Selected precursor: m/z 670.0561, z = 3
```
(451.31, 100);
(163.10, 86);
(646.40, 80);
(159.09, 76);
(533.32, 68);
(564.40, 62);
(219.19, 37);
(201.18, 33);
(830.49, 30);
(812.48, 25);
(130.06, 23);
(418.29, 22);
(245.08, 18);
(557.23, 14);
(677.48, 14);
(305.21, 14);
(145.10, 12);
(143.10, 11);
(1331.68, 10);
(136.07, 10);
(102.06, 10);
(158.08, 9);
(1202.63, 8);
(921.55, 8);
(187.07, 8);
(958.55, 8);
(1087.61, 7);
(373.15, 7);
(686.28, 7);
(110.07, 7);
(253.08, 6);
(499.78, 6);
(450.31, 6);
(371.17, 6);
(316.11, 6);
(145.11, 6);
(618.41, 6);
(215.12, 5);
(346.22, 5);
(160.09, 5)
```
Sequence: [+304.2054]-LDLPSWADELIK[+304.2054]
Confidence: almost certain, 99%
Calculated monoisotopic mass: 2007.1502 Da; Precursor mass error: -1.9 ppm; Intensity explained: 69%; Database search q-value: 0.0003; Neutral mass: 2007.146 Da; Residues the ladder does not order: P4-S5, W6-A7
Assigned peaks: 451.31 y(1) | 646.40 b(3) | 159.09 immonium W | 533.32 b(2) | 564.40 y(2) | 830.49 b(5) | 812.48 b(5)-H2O | 418.29 b(1) | 245.08 int DE | 557.23 int PSWAD | 677.48 y(3) | 305.21 tag ion | 1331.68 b(9) | 102.06 immonium E | 1202.63 b(8) | 921.55 y(5) | 187.07 int AD | 1087.61 b(7) | 373.15 int WAD | 686.28 int PSWADE | 371.17 int PSW | 316.11 int ADE | 618.41 a(3)

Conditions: The sample analysed here came from Penaeus vannamei. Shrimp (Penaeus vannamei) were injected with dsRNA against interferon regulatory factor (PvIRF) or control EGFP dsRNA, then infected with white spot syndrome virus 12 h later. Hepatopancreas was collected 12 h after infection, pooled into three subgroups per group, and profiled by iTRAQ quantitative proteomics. Protease used: trypsin. Instrument of acquisition: Q Exactive HF.